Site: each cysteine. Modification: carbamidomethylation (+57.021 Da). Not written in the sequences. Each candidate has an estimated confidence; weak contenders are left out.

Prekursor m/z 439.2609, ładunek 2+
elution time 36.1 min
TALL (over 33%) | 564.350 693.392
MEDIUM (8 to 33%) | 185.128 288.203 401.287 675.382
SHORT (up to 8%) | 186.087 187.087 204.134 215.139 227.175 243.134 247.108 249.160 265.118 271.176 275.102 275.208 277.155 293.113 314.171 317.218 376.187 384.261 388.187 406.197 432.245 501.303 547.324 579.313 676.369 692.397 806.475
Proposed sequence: AIEYILR
Confidence in the match: 0.99
Modifications: none | Formula: C41H68N10O11 | Organism: Chaetomium thermophilum | Measured neutral mass: 876.507 Da | Residues whose order the peaks leave open: L6-R7
Matched peaks:
185.13  b2
215.14  int(IE-CO)
227.18  int(IL)
243.13  int(IE)
249.16  int(YI-CO)
265.12  int(EY-CO)
271.18  y2-NH3
275.10  int(EY-H2O)
277.16  int(YI)
288.20  y2
293.11  int(EY)
314.17  b3
384.26  y3-NH3
388.19  int(IEY-H2O)
401.29  y3
406.20  int(IEY)
547.32  y4-NH3
564.35  y4
675.38  y5-H2O
676.37  y5-NH3
693.39  y5
806.48  y6

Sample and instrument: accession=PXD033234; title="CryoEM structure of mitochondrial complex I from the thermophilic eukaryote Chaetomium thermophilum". The sample was taken from Thermochaetoides thermophila. Sample conditions: material: purified mitochondrial complex I. Digest: trypsin. Acquisition: HCD on Orbitrap Fusion Lumos.